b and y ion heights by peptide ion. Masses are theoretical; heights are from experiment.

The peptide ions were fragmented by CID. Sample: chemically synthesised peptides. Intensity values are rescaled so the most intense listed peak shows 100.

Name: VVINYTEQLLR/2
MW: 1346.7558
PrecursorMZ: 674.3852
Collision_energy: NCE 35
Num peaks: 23
199.1441 8 b2
288.2030 22 y2
312.2282 8 b3
380.2216 1 y6++
401.2871 16 y3
426.2711 7 b4
461.7533 1 y7++
518.7747 3 y8++
529.3456 21 y4
575.3168 100 y9++
589.3344 22 b5
624.8510 6 y10++
658.3882 21 y5
690.3821 2 b6
759.4359 73 y6
819.4247 7 b7
922.4993 40 y7
947.4833 6 b8
1036.5422 60 y8
1060.5674 15 b9
1149.6262 46 y9
1173.6514 18 b10
1248.6947 1 y10

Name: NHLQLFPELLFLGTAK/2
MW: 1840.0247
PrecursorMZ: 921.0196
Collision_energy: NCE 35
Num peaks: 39
319.1976 1 y3
365.1932 16 b3
376.2191 3 y4
489.3031 4 y5
490.2534 1 b8++
493.2518 15 b4
496.2948 1 y9++
544.8212 1 y10++
546.7955 2 b9++
603.3375 2 b10++
606.3358 28 b5
618.3553 1 y11++
636.3715 7 y6
676.8717 2 b11++
733.4138 1 b12++
738.9267 1 y13++
749.4556 4 y7
753.4042 47 b6
795.4687 1 y14++
812.4483 1 b14++
847.9669 1 b15++
850.4570 1 b7
862.5397 4 y8
863.9982 7 y15++
979.4996 2 b8
991.5823 2 y9
1088.6350 100 y10
1092.5836 4 b9
1205.6677 5 b10
1235.7035 64 y11
1348.7875 28 y12
1352.7361 4 b11
1465.8202 4 b12
1476.8461 27 y13
1522.8417 1 b13
1589.9302 19 y14
1623.8893 1 b14
1694.9265 1 b15
1726.9890 1 y15

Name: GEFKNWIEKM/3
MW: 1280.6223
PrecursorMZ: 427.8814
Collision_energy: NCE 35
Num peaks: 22
150.0583 1 y1
187.0713 15 b2
204.1016 1 y3++
260.6436 4 y4++
278.1533 1 y2
334.1397 1 b3
353.6833 4 y5++
381.6821 7 b6++
407.1959 50 y3
438.2242 4 b7++
462.2347 1 b4
474.7522 6 y7++
520.2800 10 y4
548.2864 100 y8++
566.7929 3 b9++
576.2776 4 b5
706.3593 1 y5
762.3569 8 b6
820.4022 1 y6
875.4410 1 b7
948.4971 1 y7
1004.4836 1 b8